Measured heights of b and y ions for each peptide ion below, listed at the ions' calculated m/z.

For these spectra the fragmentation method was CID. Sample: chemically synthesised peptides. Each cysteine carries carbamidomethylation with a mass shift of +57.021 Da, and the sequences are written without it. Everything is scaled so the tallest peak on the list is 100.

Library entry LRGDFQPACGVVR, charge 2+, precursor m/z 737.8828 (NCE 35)
270.19/8 = b2;
274.19/2 = y2;
327.21/2 = b3;
331.18/2 = y6++;
359.19/2 = b6++;
373.26/2 = y3;
430.28/10 = y4;
442.24/78 = b4;
443.23/20 = b8++;
517.27/3 = y9++;
523.25/3 = b9++;
551.76/4 = b10++;
589.31/13 = b5;
590.31/12 = y5;
601.29/11 = b11++;
603.29/7 = y11++;
661.35/4 = y6;
681.34/16 = y12++;
717.37/40 = b6;
758.40/54 = y7;
885.46/7 = b8;
886.46/19 = y8;
1033.52/100 = y9;
1045.49/6 = b9;
1102.51/11 = b10;
1148.55/5 = y10;
1201.58/7 = b11;
1205.57/28 = y11;
1300.65/15 = b12

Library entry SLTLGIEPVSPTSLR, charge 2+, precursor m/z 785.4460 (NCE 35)
288.20/1 = y2;
302.17/2 = b3;
375.24/1 = y3;
380.22/1 = y7++;
415.26/1 = b4;
428.75/1 = y8++;
472.28/4 = b5;
476.28/1 = y4;
493.27/1 = y9++;
573.34/13 = y5;
578.32/1 = y11++;
585.36/11 = b6;
634.86/10 = y12++;
660.37/16 = y6;
685.39/11 = y13++;
714.40/20 = b7;
741.93/1 = y14++;
759.44/2 = y7;
811.46/1 = b8;
856.49/100 = y8;
910.52/7 = b9;
985.53/70 = y9;
997.56/6 = b10;
1094.61/1 = b11;
1098.62/10 = y10;
1155.64/21 = y11;
1195.66/1 = b12;
1268.72/1 = y12;
1282.69/1 = b13;
1369.77/1 = y13;
1395.77/1 = b14

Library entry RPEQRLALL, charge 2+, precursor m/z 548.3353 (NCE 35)
245.19/12 = y2;
254.16/39 = b2;
293.21/1 = y5++;
316.22/1 = y3;
334.19/28 = b5++;
357.24/1 = y6++;
383.20/62 = b3;
390.73/12 = b6++;
421.76/1 = y7++;
426.25/48 = b7++;
429.31/2 = y4;
470.28/20 = y8++;
482.79/82 = b8++;
511.26/9 = b4;
585.41/5 = y5;
667.36/2 = b5;
713.47/100 = y6;
780.45/1 = b6;
842.51/30 = y7;
851.48/1 = b7;
939.56/64 = y8;
964.57/4 = b8

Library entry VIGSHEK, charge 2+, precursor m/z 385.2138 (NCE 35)
147.11/9 = y1;
213.16/39 = b2;
247.64/3 = b5++;
270.18/8 = b3;
276.16/3 = y2;
279.14/5 = y5++;
312.16/2 = b6++;
335.68/3 = y6++;
357.21/100 = b4;
413.21/2 = y3;
494.27/4 = b5;
500.25/2 = y4;
557.27/46 = y5;
623.31/6 = b6;
670.35/1 = y6

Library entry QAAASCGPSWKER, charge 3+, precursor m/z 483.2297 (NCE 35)
152.58/1 = y2++;
175.12/2 = y1;
200.10/2 = b2;
216.63/1 = y3++;
271.14/1 = b3;
304.16/1 = y2;
309.67/1 = y4++;
342.18/1 = b4;
353.19/1 = y5++;
401.71/6 = y6++;
429.21/1 = b5;
430.22/31 = y7++;
432.26/1 = y3;
510.24/30 = y8++;
553.76/100 = y9++;
589.24/42 = b6;
589.27/42 = y10++;
618.34/1 = y4;
624.79/49 = y11++;
637.29/1 = b12++;
646.26/1 = b7;
660.31/4 = y12++;
705.37/1 = y5;
743.31/1 = b8;
802.42/1 = y6;
859.44/1 = y7;
1016.43/1 = b10

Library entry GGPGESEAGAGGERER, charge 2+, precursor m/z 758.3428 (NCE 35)
269.12/1 = b4;
304.16/8 = y2;
398.17/4 = b5;
416.21/2 = y8++;
451.73/22 = y9++;
460.26/14 = y3;
485.20/2 = b6;
516.25/7 = y10++;
559.76/100 = y11++;
589.31/5 = y4;
606.77/1 = b14++;
614.24/7 = b7;
624.28/7 = y12++;
646.33/4 = y5;
652.79/12 = y13++;
671.29/14 = b15++;
685.28/7 = b8;
701.32/42 = y14++;
703.35/17 = y6;
729.83/13 = y15++;
742.30/3 = b9;
774.39/4 = y7;
813.34/6 = b10;
831.41/15 = y8;
870.36/2 = b11;
902.44/43 = y9;
927.38/2 = b12;
1031.49/3 = y10;
1056.42/7 = b13;
1118.52/9 = y11;
1212.52/7 = b14;
1247.56/2 = y12;
1304.58/3 = y13;
1341.57/47 = b15

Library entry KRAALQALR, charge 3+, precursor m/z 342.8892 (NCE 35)
143.11/1 = b2++;
144.61/1 = y2++;
175.12/19 = y1;
178.62/1 = b3++;
180.12/3 = y3++;
214.14/1 = b4++;
244.15/7 = y4++;
270.68/26 = b5++;
285.20/1 = b2;
288.20/28 = y2;
300.70/4 = y5++;
334.71/11 = b6++;
336.21/15 = y6++;
356.24/3 = b3;
359.24/100 = y3;
370.23/5 = b7++;
371.73/1 = y7++;
427.28/14 = b4;
449.78/6 = y8++;
487.30/36 = y4;
540.36/10 = b5;
600.38/1 = y5;
668.42/1 = b6;
671.42/1 = y6;
739.46/1 = b7;
742.46/1 = y7

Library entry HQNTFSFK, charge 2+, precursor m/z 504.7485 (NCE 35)
147.11/5 = y1;
241.11/1 = b4++;
266.12/26 = b2;
294.18/14 = y2;
314.65/1 = b5++;
358.16/8 = b6++;
372.19/1 = y6++;
380.17/3 = b3;
381.21/24 = y3;
431.70/1 = b7++;
436.22/8 = y7++;
481.22/7 = b4;
528.28/11 = y4;
628.28/12 = b5;
629.33/15 = y5;
715.32/26 = b6;
743.37/100 = y6;
862.38/27 = b7;
871.43/98 = y7

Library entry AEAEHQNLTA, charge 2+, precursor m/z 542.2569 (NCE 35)
191.10/14 = y2;
201.09/4 = b2;
269.62/1 = b5++;
272.12/1 = b3;
304.19/2 = y3;
333.65/1 = b6++;
342.18/1 = y6++;
390.67/1 = b7++;
401.17/2 = b4;
406.70/1 = y7++;
418.23/1 = y4;
442.22/1 = y8++;
447.21/15 = b8++;
497.73/100 = b9++;
506.74/1 = y9++;
538.23/1 = b5;
546.29/1 = y5;
666.28/3 = b6;
683.35/2 = y6;
780.33/6 = b7;
812.39/1 = y7;
883.43/5 = y8;
893.41/46 = b8;
994.46/1 = b9;
1012.47/1 = y9

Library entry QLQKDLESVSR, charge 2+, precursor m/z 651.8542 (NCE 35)
242.15/9 = b2;
262.15/16 = y2;
361.22/3 = y3;
370.21/14 = b3;
403.21/2 = y7++;
428.23/3 = b7++;
448.25/70 = y4;
467.25/21 = y8++;
471.75/3 = b8++;
498.30/7 = b4;
521.28/1 = b9++;
531.28/8 = y9++;
564.80/2 = b10++;
577.29/45 = y5;
613.33/16 = b5;
690.38/74 = y6;
726.41/5 = b6;
805.41/100 = y7;
855.46/22 = b7;
933.50/44 = y8;
942.49/1 = b8;
1041.56/4 = b9;
1061.56/51 = y9;
1128.59/9 = b10

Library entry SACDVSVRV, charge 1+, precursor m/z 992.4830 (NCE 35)
319.11/1 = b3;
373.26/3 = y3;
434.13/4 = b4;
460.29/33 = y4;
533.20/5 = b5;
559.36/100 = y5;
620.23/3 = b6;
674.38/6 = y6;
719.30/2 = b7;
834.41/3 = y7;
875.40/29 = b8;
905.45/3 = y8

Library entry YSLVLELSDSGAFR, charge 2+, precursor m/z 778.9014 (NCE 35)
251.10/1 = b2;
322.19/12 = y2;
364.19/6 = b3;
393.22/8 = y3;
450.25/21 = y4;
463.26/15 = b4;
491.24/1 = y9++;
537.28/27 = y5;
576.34/13 = b5;
597.31/2 = y11++;
652.30/57 = y6;
653.85/22 = y12++;
697.37/2 = y13++;
705.38/26 = b6;
739.34/100 = y7;
818.47/27 = b7;
852.42/61 = y8;
905.50/14 = b8;
981.46/65 = y9;
1020.52/13 = b9;
1094.55/72 = y10;
1107.56/13 = b10;
1164.58/5 = b11;
1193.62/16 = y11;
1235.62/11 = b12;
1306.70/3 = y12;
1382.68/8 = b13;
1393.73/1 = y13

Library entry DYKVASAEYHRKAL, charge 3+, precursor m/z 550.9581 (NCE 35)
166.12/1 = y3++;
203.14/1 = y2;
204.10/1 = b3++;
244.17/1 = y4++;
279.10/2 = b2;
312.70/3 = y5++;
331.23/2 = y3;
368.19/1 = b7++;
407.19/3 = b3;
432.71/1 = b8++;
458.75/43 = y7++;
487.34/7 = y4;
494.27/8 = y8++;
506.26/15 = b4;
537.79/12 = y9++;
573.31/51 = y10++;
577.30/2 = b5;
582.77/2 = b10++;
622.84/100 = y11++;
624.39/19 = y5;
660.82/2 = b11++;
664.33/1 = b6;
686.89/85 = y12++;
724.87/5 = b12++;
735.37/1 = b7;
760.39/5 = b13++;
768.42/2 = y13++;
787.46/6 = y6;
864.41/6 = b8;
916.50/2 = y7;
987.54/1 = y8;
1027.47/1 = b9;
1074.57/1 = y9;
1145.61/1 = y10;
1164.53/1 = b10;
1244.67/1 = y11;
1320.63/1 = b11

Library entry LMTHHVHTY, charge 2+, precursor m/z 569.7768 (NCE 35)
182.08/13 = y1;
245.13/9 = b2;
283.13/44 = y2;
346.18/3 = b3;
360.19/2 = b6++;
397.19/16 = y6++;
420.19/39 = y3;
428.72/36 = b7++;
447.71/64 = y7++;
479.24/100 = b8++;
483.24/13 = b4;
513.23/18 = y8++;
519.26/15 = y4;
620.30/27 = b5;
656.32/35 = y5;
719.37/30 = b6;
793.37/14 = y6;
856.42/51 = b7;
894.42/38 = y7;
957.47/4 = b8;
1025.46/1 = y8